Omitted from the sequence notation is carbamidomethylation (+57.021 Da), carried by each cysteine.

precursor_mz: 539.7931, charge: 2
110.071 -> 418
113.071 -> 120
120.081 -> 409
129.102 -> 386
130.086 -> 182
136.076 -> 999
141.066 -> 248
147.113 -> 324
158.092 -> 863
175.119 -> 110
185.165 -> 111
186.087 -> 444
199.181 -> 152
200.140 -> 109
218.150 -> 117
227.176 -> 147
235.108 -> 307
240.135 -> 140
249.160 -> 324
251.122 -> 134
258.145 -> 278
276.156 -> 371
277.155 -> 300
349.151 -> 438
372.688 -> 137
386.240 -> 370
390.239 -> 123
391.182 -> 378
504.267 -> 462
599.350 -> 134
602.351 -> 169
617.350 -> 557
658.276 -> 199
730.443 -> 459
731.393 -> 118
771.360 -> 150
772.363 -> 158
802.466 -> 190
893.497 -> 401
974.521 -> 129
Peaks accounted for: y1-H2O 129.102, y1-NH3 130.086, immonium Y 136.076, y1 147.113, a2 158.092, b2 186.087, internal-LI-CO 199.181, internal-LI 227.176, internal-AY 235.108, internal-YL-CO 249.160, y2-H2O 258.145, y2 276.156, internal-YL 277.155, b3 349.151, internal-YLI 390.239, y3 391.182, y4 504.267, y5 617.350, y7 893.497
Assignment: NAYLIIDEK
Probability correct: 0.99
Mods: none
Mass error: +0.9 ppm
Explained intensity: 64%
Bonds covered: 7 of 8
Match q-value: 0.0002
Species: Dehalobacter restrictus
Measured neutral mass: 1077.572 Da
Termini: one end was not made by the enzyme
Stretches of unproven order: N1-A2

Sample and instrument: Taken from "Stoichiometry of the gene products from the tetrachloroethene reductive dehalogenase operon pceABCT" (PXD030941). The origin of the sample is Dehalobacter restrictus. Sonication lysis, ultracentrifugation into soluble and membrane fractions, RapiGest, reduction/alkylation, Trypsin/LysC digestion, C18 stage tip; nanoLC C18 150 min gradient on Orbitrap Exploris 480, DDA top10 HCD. Digestion was done with trypsin. How were the spectra acquired? On Orbitrap Exploris 480, using HCD.